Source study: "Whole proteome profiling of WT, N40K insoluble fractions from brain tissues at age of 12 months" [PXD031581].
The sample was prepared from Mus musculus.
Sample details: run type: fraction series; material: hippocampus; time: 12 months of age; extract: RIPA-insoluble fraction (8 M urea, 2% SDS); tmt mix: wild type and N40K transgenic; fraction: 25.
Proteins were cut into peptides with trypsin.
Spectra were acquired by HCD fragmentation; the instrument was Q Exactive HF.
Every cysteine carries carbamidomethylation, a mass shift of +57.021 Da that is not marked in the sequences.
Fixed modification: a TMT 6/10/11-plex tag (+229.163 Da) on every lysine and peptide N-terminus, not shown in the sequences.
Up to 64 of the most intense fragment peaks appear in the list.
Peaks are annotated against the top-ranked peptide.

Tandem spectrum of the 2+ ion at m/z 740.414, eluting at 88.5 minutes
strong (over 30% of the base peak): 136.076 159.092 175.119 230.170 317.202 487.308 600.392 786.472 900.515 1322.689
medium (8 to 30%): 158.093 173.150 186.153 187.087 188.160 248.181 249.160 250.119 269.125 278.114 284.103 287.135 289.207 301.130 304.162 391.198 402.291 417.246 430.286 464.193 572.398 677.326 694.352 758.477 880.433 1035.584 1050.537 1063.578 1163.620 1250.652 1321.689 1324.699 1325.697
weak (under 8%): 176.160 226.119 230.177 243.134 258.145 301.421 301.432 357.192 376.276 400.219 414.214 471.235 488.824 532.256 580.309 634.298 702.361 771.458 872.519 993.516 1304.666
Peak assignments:
175.119 y1 +R
304.162 y2 +E
417.246 y3 +I
580.309 y4 +Y
694.352 y5 +N
880.433 y6 +W
993.516 y7 +L
1050.537 y8 +G
1163.620 y9 +I
317.202 b1 +S
430.286 b2 +I
487.308 b3 +G
600.392 b4 +L
786.472 b5 +W
900.515 b6 +N
1063.578 b7 +Y
158.093 y1-17
287.135 y2-17
400.219 y3-17
677.326 y5-17
289.207 a1
402.291 a2
572.398 a4
758.477 a5
872.519 a6
1035.584 a7
243.134 int IE
250.119 int NY-28
278.114 int NY
301.130 int WN
357.192 int GLW
391.198 int NYI
414.214 int LWN
464.193 int WNY
471.235 int GLWN
136.076 imm(Y)
159.092 imm(W)
230.170 tag ion
Matches: {"SIGLWNYIER": "99%"}
PTMs: only the fixed ones | Formula: C66[13C]4H107N16[15N]O18 | Calculated monoisotopic mass: 1478.8085 Da | Protein: Laminin subunit alpha-1 (Lama1, P19137) | Residues: 2288-2297 | Neutral mass: 1478.813 Da | Order not shown by the fragments: none